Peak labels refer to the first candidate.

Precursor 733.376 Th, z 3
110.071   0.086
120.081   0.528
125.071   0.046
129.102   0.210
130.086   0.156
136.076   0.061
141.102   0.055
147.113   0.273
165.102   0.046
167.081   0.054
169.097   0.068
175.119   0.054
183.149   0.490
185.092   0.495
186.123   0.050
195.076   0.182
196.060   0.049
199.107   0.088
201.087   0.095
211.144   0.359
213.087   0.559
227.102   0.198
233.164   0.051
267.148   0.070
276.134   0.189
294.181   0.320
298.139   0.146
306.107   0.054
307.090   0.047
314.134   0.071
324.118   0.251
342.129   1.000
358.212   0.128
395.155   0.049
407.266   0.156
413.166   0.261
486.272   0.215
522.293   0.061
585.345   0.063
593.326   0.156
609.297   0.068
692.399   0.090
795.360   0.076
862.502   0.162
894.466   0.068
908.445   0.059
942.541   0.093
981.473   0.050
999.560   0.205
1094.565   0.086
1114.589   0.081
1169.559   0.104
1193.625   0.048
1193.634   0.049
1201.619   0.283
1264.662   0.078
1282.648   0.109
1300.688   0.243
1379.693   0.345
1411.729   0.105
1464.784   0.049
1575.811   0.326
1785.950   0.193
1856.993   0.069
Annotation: imm H 110.071; imm F 120.081; y1-H2O 129.102; y1-NH3 130.086; internal-AP-CO 141.102; y1 147.113; internal-AP 169.097; internal-PI-CO 183.149; a2 185.092; b2-H2O 195.076; internal-PE-CO 199.107; internal-EA 201.087; internal-PI 211.144; b2 213.087; internal-PE 227.102; internal-FQ 276.134; y2 294.181; internal-PEA 298.139; a3 314.134; b3-H2O 324.118; b3 342.129; internal-PIF 358.212; b4-H2O 395.155; y3 407.266; b4 413.166; internal-PIFQ 486.272; y4 522.293; y5 593.326; y6 692.399; y8 862.502; y9 999.560; y10 1114.589; y11 1201.619; y12 1300.688; y13-NH3 1411.729; y14 1575.811; y16 1785.950; y17 1856.993
Plausible peptides:
1. DPEAPIFQVSDHGLVADLFK 0.99
Mods: none
Chemical formula: C101H152N24O31
Bond coverage: 15 of 19
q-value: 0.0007

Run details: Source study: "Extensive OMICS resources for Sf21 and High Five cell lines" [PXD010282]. Organisms in this study: Spodoptera frugiperda and Trichoplusia ni. Recorded for this sample: strain: Sf21; material: cells; extract: tryptic peptides, high pH reversed-phase prefractionated; method: MaxQuant Andromeda peak list, HCD FTMS. Protein digestion was performed with trypsin. Where isotope peaks gave a fragment's charge, it was converted to its singly charged m/z.